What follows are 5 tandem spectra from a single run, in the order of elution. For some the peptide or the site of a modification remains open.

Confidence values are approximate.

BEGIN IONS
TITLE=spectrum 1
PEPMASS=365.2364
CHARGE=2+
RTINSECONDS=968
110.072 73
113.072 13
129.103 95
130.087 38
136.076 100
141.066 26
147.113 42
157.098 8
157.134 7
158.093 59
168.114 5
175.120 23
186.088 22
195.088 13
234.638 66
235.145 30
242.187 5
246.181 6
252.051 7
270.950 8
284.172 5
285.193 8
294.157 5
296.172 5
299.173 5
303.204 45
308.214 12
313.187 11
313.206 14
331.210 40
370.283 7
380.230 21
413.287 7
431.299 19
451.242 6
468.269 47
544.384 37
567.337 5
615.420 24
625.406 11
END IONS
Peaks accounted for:
y1 +K: 147.11
y2 +V: 246.18
y3 +G: 303.20
y4 +K: 431.30
y5 +L: 544.38
y6 +A: 615.42
y6^2: 308.21
b2 +NA: 186.09
b3 +L: 299.17
y1-18: 129.10
y1-17: 130.09
y3-18: 285.19
y4-18: 413.29
a2: 158.09
Peptide call: NALKGVK (confidence 99%)

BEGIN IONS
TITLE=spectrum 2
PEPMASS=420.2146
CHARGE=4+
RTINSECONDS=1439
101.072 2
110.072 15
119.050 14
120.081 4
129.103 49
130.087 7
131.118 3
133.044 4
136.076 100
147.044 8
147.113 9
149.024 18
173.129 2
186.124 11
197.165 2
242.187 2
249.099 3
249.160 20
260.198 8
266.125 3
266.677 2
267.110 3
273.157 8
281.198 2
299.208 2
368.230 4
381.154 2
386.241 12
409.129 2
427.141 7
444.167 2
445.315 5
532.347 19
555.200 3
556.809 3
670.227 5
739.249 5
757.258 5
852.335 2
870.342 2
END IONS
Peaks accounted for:
y1 +K: 147.11
y2 +L: 260.20
y4 +GK: 445.32
y5 +S: 532.35
y5^2: 266.68
y10^2: 556.81
y1-18: 129.10
y1-17: 130.09
y2-18: 242.19
a2: 249.16
int GK: 186.12
int EH-18: 249.10
int HQ: 266.13
int EH: 267.11
int SGK: 273.16
int GKL: 299.21
int HQD: 381.15
int ISGK: 386.24
int C[Carbamidomethyl]EH-18: 409.13
int C[Carbamidomethyl]EH: 427.14
int C[Carbamidomethyl]EHQ: 555.20
imm Q: 101.07
imm H: 110.07
imm C(cam): 133.04
imm Y: 136.08
Peptide call: YIC[Carbamidomethyl]EHQDSISGKLK (confidence 90%)

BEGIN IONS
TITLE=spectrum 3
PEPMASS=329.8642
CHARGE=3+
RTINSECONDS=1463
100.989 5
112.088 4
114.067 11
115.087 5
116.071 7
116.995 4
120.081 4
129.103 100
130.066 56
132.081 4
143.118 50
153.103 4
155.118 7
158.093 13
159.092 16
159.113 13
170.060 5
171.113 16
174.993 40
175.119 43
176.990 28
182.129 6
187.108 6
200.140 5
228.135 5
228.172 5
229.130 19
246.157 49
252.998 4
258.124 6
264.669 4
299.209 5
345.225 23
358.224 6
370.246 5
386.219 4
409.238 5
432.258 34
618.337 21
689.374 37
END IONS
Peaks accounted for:
y1 +R: 175.12
y2 +A: 246.16
y3 +V: 345.23
y4 +S: 432.26
y5 +W: 618.34
y6 +A: 689.37
y7^2 +K: 409.24
b2 +AV: 171.11
b3 +K: 299.21
b4 +A: 370.25
y1-17: 158.09
y2-17: 229.13
b2-18: 153.10
a2: 143.12
int SV-28: 159.11
int SV: 187.11
int KA: 200.14
int VK: 228.17
int AW: 258.12
int KAW: 386.22
imm R-17: 112.09
imm W: 159.09
Peptide call: AVKAWSVAR (confidence 99%)

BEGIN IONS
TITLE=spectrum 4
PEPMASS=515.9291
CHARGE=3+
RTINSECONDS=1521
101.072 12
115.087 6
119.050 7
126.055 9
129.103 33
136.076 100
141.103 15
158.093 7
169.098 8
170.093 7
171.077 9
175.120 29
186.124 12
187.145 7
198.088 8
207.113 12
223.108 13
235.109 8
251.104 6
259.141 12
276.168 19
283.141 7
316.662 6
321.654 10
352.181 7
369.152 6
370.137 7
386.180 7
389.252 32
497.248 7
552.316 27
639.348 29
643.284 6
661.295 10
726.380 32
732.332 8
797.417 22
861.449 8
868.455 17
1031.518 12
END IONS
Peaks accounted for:
y1 +R: 175.12
y2 +T: 276.17
y3 +L: 389.25
y4 +Y: 552.32
y5 +S: 639.35
y6 +S: 726.38
y7 +A: 797.42
y8 +A: 868.46
y9 +Y: 1031.52
y1-17: 158.09
y2-17: 259.14
y3-18^2: 186.12
b2-18: 198.09
b4-18: 369.15
b4-17: 370.14
b5-18: 497.25
b6-17: 661.30
b7-17: 732.33
a1: 101.07
int YA-28: 207.11
int SY-28: 223.11
int YA: 235.11
int SY: 251.10
imm Y: 136.08
Peptide call: QSNGKYAASSYLTR (confidence 99%)

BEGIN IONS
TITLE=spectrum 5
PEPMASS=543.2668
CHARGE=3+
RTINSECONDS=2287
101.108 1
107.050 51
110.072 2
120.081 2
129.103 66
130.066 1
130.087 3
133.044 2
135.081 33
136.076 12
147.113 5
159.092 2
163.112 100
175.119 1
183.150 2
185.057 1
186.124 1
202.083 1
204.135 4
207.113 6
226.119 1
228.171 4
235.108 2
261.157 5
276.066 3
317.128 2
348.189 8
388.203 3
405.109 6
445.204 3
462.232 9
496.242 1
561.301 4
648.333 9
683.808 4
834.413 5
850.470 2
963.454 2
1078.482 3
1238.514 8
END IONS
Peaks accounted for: nothing assigned
Peptide call: unassigned

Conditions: The sample under study is from Equus caballus. Sample conditions: material: synovial fluid; extract: native (no depletion). Digestion: trypsin. Instrument for these spectra: Q Exactive.